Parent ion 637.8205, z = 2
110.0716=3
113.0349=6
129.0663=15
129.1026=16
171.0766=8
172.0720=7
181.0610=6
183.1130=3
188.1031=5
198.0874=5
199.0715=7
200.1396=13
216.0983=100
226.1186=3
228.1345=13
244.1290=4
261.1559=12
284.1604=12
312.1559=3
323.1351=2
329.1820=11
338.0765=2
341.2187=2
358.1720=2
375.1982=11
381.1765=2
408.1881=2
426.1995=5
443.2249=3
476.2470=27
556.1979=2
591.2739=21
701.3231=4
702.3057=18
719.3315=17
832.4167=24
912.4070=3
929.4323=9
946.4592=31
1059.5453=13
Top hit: TNINLQDTNNK
Chance of being right: 99%
Mods: none; Calculated mass: 1273.6262 Da; Error: +0.2 ppm; Intensity explained: 83%; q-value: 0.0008; Neutral mass: 1273.626 Da
Assignments:
261.1559,y2
375.1982,y3
476.2470,y4
591.2739,y5
719.3315,y6
832.4167,y7
946.4592,y8
1059.5453,y9
216.0983,b2
329.1820,b3
443.2249,b4
129.1026,y1-H2O
244.1290,y2-NH3
358.1720,y3-NH3
701.3231,y6-H2O
702.3057,y6-NH3
929.4323,y8-NH3
198.0874,b2-H2O
199.0715,b2-NH3
312.1559,b3-NH3
426.1995,b4-NH3
188.1031,a2
200.1396,internal NI-CO
228.1345,internal NI
341.2187,internal INL

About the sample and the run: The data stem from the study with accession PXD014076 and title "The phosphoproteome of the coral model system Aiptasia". The sample was sourced from Exaiptasia diaphana. The digestion used trypsin. Fragment m/z values are singly charged equivalents where a charge could be assigned, and as recorded otherwise.